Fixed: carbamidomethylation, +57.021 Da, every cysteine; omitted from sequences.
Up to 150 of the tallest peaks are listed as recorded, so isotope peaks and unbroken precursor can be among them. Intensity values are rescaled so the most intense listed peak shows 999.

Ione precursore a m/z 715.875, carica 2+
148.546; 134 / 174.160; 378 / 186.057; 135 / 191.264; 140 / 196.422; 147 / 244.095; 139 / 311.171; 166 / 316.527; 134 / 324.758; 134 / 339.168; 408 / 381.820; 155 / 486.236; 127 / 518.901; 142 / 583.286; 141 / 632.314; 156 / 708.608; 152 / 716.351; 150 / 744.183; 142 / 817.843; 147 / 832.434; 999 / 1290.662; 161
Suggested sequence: [Gln->pyro-Glu]-QNIFISIGGYHAK (90%)
PTMs: cyclisation to pyroglutamate on the N-terminus
Formula: C67H99N17O18
Calculated mass: 1429.7354 Da
Bond coverage: 4 of 12
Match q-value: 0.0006
Organism: Caenorhabditis elegans
Precursor neutral mass: 1429.735 Da
Residues whose order the peaks leave open: Q1-I3, S6-I7, G8-K13
Fragment annotation: a3 at 311.171, b3 at 339.168, b4 at 486.236, y6 at 632.314, y8 at 832.434

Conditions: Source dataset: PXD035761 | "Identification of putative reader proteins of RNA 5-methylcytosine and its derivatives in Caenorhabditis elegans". The origin of the sample is Caenorhabditis elegans. Proteolysis was carried out with trypsin. Instrument for these spectra: Q Exactive. Fragment m/z values are singly charged equivalents where a charge could be assigned, and as recorded otherwise.